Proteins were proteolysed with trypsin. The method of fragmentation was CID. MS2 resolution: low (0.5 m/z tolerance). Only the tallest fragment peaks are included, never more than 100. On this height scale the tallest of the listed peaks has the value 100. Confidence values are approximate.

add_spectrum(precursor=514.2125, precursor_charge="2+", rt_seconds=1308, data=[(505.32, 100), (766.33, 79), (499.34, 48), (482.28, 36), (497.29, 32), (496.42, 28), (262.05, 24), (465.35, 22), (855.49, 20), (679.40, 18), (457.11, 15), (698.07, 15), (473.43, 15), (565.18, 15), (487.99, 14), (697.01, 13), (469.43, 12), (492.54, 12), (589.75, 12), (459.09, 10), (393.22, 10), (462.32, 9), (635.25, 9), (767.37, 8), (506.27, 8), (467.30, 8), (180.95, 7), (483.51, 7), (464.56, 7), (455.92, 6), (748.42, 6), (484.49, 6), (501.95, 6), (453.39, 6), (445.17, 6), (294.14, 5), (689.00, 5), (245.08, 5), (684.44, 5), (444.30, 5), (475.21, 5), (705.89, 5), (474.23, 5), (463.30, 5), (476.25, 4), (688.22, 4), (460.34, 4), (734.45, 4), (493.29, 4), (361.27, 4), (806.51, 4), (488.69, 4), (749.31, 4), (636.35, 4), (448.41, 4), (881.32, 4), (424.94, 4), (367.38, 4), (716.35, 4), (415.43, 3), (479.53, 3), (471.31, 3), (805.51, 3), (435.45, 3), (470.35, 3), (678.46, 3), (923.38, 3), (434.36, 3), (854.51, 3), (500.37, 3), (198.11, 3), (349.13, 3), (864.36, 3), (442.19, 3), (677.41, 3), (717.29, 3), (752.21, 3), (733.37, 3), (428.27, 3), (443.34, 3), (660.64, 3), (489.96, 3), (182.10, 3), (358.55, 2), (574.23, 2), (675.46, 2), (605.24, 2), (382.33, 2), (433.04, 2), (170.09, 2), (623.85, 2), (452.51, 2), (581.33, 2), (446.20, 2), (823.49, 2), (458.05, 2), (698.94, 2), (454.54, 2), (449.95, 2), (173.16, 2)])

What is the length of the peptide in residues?
The peptide is 9 residues long.

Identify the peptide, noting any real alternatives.
  NM[Oxidation]SNGDVM[Oxidation]K | secure, 99%

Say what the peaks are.
294.14 = y2 | 393.22 = y3 | 565.18 = y5 | 679.40 = y6 | 766.33 = y7 | 457.11 = y8++ | 262.05 = b2 | 349.13 = b3 | 635.25 = b6 | 881.32 = b8 | 245.08 = b2-NH3 | 445.17 = b4-H2O | 716.35 = b7-H2O | 864.36 = b8-NH3 | 505.32 = precursor-H2O++ | 636.35 = b6 isotope | 767.37 = y7 isotope

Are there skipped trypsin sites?
Zero.